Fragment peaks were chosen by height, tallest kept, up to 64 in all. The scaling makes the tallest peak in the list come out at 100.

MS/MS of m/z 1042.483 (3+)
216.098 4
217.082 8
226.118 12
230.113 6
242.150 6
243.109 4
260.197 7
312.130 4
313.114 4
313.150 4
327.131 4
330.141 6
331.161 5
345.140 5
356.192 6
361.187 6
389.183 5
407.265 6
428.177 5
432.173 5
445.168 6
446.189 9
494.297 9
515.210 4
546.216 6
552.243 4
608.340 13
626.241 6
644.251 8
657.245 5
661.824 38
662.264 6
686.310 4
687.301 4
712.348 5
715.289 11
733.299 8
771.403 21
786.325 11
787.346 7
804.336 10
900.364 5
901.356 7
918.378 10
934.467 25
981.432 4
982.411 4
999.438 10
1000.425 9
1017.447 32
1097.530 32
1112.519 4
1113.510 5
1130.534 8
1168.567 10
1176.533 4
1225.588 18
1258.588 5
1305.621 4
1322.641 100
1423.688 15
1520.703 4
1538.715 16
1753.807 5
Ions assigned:
* 260.197 = y2 +LK
* 407.265 = y3 +F
* 494.297 = y4 +S
* 608.340 = y5 +N
* 771.403 = y6 +Y
* 934.467 = y7 +Y
* 1097.530 = y8 +Y
* 1168.567 = y9 +A
* 1225.588 = y10 +G
* 1322.641 = y11 +P
* 661.824 = y11^2+
* 1423.688 = y12 +T
* 712.348 = y12^2+
* 1538.715 = y13 +D
* 1753.807 = y15 +SQ
* 230.113 = b3 +TGA
* 331.161 = b4 +T
* 446.189 = b5 +D
* 662.264 = b7 +SE
* 733.299 = b8 +A
* 804.336 = b9 +A
* 918.378 = b10 +N
* 1017.447 = b11 +V
* 1130.534 = b12 +L
* 1258.588 = b13 +Q
* 1305.621 = y11-NH3
* 1520.703 = y13-H2O
* 313.150 = b4-H2O
* 428.177 = b5-H2O
* 515.210 = b6-H2O
* 644.251 = b7-H2O
* 715.289 = b8-H2O
* 786.325 = b9-H2O
* 900.364 = b10-H2O
* 901.356 = b10-NH3
* 999.438 = b11-H2O
* 1000.425 = b11-NH3
* 1112.519 = b12-H2O
* 1113.510 = b12-NH3
* 216.098 = int(SQ)
* 217.082 = int(TD)
* 226.118 = int(PGA)
* 242.150 = int(LQ)
* 243.109 = int(QN)
* 312.130 = int(QNS-H2O)
* 327.131 = int(QDT-H2O)
* 330.141 = int(QNS)
* 345.140 = int(QDT)
* 356.192 = int(LQN)
* 389.183 = int(PGAY)
* 432.173 = int(SQDT)
* 445.168 = int(NSQD)
* 552.243 = int(PGAYY)
Plausible peptides:
1) TGATDSEAANVLQNSQDTPGAYYYNSFLK, probability 0.99
Modified residues: none
Bond coverage: 23 of 28
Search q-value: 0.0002
Species: Porites lobata
Neutral mass: 3124.427 Da
Stretches of unproven order: T1-A3, S6-E7, S15-Q16, L28-K29

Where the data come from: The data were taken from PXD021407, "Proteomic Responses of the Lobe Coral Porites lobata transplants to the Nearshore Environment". Species of origin: Porites lobata. Sample conditions: material: coral fragment; extract: host S9 post-mitochondrial protein fraction, tryptic digest. Cleaved with trypsin. Measured on Q Exactive (HCD).